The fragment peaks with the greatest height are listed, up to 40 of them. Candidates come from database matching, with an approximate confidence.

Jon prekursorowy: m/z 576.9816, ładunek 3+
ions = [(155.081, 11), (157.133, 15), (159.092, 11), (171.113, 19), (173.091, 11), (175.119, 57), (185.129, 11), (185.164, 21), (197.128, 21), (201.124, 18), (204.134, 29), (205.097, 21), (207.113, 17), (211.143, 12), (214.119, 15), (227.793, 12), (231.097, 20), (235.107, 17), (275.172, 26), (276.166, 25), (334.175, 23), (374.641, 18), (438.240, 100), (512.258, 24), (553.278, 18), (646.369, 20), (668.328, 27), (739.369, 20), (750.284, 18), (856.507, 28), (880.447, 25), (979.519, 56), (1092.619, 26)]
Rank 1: FGVYAVLVDVLDGPHK (confidence 0.90)
Monoisotopic mass: 1727.9247 Da; Error: -1.0 ppm; Cleavages seen: 6 of 15; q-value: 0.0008; Protein's organism: Ruegeria pomeroyi; Neutral mass: 1727.923 Da; Order not fixed by the main ion series: F1-G2, V3-V6, D9-L11, G13-K16
Explained peaks:
mz,ion
205.097,b2
276.166,a3
334.175,internal VYA
438.240,y4
553.278,y5
880.447,y8
979.519,y9
1092.619,y10

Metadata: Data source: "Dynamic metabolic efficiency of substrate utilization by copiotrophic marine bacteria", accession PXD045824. The study covers Alteromonas macleodii and Ruegeria pomeroyi DSS-3. Recorded for this sample: strain: DSS-3; material: cells; medium: acetate. The digesting enzyme was trypsin. Data were collected on Orbitrap Fusion.